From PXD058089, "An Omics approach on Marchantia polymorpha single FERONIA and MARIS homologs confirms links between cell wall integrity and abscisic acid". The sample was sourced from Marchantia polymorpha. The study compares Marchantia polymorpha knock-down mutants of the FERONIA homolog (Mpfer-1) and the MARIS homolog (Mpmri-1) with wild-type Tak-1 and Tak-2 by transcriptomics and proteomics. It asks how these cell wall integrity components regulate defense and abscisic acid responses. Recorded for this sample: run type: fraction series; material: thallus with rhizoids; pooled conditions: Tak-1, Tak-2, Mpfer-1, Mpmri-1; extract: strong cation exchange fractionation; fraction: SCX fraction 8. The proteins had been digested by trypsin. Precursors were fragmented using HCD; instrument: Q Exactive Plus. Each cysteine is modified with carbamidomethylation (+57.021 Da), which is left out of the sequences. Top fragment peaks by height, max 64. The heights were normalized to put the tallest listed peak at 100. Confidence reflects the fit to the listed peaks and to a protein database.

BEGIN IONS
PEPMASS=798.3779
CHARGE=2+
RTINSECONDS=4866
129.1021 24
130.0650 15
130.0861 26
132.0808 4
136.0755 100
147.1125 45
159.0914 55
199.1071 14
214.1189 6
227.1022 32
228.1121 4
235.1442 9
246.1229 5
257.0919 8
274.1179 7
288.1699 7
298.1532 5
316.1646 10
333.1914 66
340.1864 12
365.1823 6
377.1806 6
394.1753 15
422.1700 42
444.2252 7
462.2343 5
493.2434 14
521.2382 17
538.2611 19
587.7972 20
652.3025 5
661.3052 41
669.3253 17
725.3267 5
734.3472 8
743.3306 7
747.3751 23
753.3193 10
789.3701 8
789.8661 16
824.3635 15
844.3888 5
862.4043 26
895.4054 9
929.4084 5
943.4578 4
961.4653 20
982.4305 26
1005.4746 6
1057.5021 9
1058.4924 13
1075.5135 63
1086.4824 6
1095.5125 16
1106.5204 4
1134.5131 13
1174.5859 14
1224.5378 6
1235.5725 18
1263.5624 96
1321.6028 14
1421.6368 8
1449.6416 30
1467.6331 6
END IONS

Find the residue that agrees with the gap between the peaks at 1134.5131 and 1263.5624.
The residue matching the gap of 129.0493 is glutamate (E), residue mass 129.0426.

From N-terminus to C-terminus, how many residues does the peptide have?
12 residues in total.

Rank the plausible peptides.
[-17.0265]-QFYVNVDREEWK
P(correct): 0.99

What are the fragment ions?
129.10 y1-H2O, 130.09 y1-NH3, 136.08 imm Y, 147.11 y1, 159.09 imm W, 214.12 internal VN, 316.16 y2-NH3, 333.19 y2, 377.18 internal YVN, 394.18 a3, 422.17 b3, 444.23 y3-H2O, 462.23 y3, 493.24 a4, 521.24 b4, 538.26 y8++, 587.80 y9++, 669.33 y10++, 725.33 b11++, 734.35 b6, 747.38 y5, 789.37 prec-H2O++, 789.87 prec-NH3++, 844.39 y6-H2O, 862.40 y6, 943.46 y7-H2O, 961.47 y7, 1005.47 b8, 1057.50 y8-H2O, 1058.49 y8-NH3, 1075.51 y8, 1106.52 a9, 1134.51 b9, 1174.59 y9, 1235.57 a10, 1263.56 b10, 1421.64 a11, 1449.64 b11